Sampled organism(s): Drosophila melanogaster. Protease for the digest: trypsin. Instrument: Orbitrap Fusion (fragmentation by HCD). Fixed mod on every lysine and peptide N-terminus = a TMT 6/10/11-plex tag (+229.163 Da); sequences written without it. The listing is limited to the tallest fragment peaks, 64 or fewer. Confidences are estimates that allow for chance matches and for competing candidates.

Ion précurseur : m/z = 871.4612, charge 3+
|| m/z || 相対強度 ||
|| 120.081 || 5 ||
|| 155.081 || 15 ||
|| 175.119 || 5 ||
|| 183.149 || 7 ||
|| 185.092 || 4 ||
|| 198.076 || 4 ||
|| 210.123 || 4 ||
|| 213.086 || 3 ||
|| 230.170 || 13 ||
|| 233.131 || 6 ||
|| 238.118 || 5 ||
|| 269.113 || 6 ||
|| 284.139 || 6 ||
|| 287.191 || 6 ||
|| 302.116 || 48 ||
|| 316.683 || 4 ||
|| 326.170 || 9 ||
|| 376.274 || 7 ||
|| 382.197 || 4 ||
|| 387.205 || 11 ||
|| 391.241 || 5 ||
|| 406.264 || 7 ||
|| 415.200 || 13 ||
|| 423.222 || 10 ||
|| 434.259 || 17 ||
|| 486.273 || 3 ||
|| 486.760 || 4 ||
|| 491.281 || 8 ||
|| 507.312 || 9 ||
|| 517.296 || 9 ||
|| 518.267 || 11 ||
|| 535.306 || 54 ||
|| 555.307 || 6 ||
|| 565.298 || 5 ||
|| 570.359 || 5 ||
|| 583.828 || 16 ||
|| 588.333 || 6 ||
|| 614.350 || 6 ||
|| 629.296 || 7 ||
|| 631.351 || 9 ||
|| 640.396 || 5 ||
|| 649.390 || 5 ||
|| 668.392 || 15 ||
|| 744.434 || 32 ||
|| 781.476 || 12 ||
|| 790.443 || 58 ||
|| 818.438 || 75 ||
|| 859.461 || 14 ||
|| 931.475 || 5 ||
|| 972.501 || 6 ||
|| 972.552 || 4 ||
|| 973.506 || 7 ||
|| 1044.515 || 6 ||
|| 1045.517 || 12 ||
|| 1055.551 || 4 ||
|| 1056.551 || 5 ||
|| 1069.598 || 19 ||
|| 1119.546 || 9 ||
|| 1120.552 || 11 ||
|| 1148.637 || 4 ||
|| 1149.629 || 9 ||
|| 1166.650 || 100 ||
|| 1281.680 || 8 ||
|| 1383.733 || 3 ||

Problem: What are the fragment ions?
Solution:
  175.119 y1 +R
  518.267 y4 +SQQ
  631.351 y5 +L
  744.434 y6 +L
  859.461 y7 +D
  972.552 y8 +L
  1069.598 y9 +P
  1166.650 y10 +P
  583.828 y10^2
  1281.680 y11 +D
  287.191 b1 +G
  434.259 b2 +F
  535.306 b3 +T
  818.438 b5 +PW
  1119.546 b8 +PGM[+15.9949]
  1148.637 y10-H2O
  1149.629 y10-NH3
  517.296 b3-H2O
  614.350 b4-H2O
  1055.551 b8-CH4SO
  406.264 a2
  507.312 a3
  790.443 a5
  155.081 int. PG
  185.092 int. DP-CO
  213.086 int. DP
  284.139 int. PW
  302.116 int. PGM[+15.9949]
  326.170 int. PLD
  415.200 int. PGM[+15.9949]I
  423.222 int. DPPL
  629.296 int. PGM[+15.9949]IVD
  649.390 int. PPLDLL
  120.081 imm(F)
  230.170 cleaved tag
  1056.551 b8-CH4SO isotope
  1120.552 b8 isotope

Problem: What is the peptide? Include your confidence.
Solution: GFTPWPGM[+15.9949]IVDPPLDLLSQQR
Estimated probability: 0.99
Also possible: -

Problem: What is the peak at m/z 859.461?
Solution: That's y7 at m/z 859.461, in other words the last 7 residues (DLLSQQR), charge 1+.

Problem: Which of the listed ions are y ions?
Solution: y1, y4, y5, y6, y7, y8, y9, y10 and y11.